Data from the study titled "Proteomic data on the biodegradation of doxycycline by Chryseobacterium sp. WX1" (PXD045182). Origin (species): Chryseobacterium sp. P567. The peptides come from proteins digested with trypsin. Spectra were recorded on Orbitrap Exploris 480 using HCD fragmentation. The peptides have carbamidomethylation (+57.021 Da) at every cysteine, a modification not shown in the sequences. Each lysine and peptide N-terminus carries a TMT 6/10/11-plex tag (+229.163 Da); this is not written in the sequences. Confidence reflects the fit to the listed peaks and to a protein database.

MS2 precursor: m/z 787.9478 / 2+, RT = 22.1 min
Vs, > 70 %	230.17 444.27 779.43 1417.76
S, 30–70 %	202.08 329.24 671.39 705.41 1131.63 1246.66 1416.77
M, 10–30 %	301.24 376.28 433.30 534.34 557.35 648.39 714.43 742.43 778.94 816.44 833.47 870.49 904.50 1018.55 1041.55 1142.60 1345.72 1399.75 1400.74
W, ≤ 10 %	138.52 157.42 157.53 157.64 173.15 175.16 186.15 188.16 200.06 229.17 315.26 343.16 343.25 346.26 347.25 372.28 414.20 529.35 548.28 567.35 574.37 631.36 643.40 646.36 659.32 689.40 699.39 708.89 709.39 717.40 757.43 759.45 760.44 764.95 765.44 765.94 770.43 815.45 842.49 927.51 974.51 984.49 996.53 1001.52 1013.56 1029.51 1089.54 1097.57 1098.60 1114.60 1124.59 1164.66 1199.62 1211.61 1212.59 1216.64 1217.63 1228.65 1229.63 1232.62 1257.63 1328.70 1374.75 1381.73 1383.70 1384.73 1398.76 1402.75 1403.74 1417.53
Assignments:
444.27: b2
230.17: tag ion
779.43: prec-NH3++
705.41: y5
671.39: b4
329.24: b1
1246.66: y10
1131.63: y9
1018.55: y8
301.24: a1
742.43: b5
557.35: b3
904.50: y7
833.47: y6
870.49: b6
433.30: y2
534.34: y3
376.28: y1
778.94: prec-H2O++
1041.55: b8
648.39: y4
816.44: y6-NH3
1142.60: b9
714.43: a5
1114.60: y9-NH3
842.49: a6
529.35: a3
1001.52: y8-NH3
643.40: a4
927.51: b7
1229.63: y10-NH3
1199.62: b10
815.45: y6-H2O
631.36: y4-NH3
1013.56: a8
1124.59: b9-H2O
414.20: internal DLNA
343.16: internal DLN
1228.65: y10-H2O
Top candidate: VDLNAQGNTGK (confidence 99%)
Mods: only the fixed ones; Cleavages seen: 10 of 10; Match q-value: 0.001; Protein match: DUF3857 domain-containing protein (EU348_06140, A0A411DK98); Measured neutral mass: 1573.881 Da